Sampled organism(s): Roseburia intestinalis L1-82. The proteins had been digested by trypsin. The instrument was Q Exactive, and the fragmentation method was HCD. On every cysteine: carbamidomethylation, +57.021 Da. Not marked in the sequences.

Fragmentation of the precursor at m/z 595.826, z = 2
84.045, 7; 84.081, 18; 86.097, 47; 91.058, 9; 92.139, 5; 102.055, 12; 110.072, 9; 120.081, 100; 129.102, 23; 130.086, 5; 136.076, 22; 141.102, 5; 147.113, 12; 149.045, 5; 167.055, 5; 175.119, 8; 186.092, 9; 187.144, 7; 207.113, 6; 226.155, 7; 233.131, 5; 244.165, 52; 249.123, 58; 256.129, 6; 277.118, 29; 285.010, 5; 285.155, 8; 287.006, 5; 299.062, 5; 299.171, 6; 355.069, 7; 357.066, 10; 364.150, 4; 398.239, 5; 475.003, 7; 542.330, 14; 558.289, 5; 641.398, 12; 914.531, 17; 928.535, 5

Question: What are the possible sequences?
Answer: FESSVVGGAIPK
P(correct): 99%
Other contenders: n/a

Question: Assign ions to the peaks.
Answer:
m/z 84.045: imm(E-H2O)
m/z 84.081: imm(K-NH3)
m/z 86.097: imm(L/I)
m/z 102.055: imm(E)
m/z 120.081: imm(F)
m/z 129.102: y1-H2O
m/z 130.086: y1-NH3
m/z 147.113: y1
m/z 226.155: y2-H2O
m/z 244.165: y2
m/z 249.123: a2
m/z 277.118: b2
m/z 285.155: internal VGGA
m/z 299.171: internal GGAI
m/z 364.150: b3
m/z 542.330: y6
m/z 641.398: y7
m/z 914.531: y10

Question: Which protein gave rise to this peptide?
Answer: Elongation factor G (fusA_2, A0AAQ2UI20), residues 537 to 548; the same sequence is also encoded elsewhere (other genes: 1).

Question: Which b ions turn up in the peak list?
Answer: b2 and b3.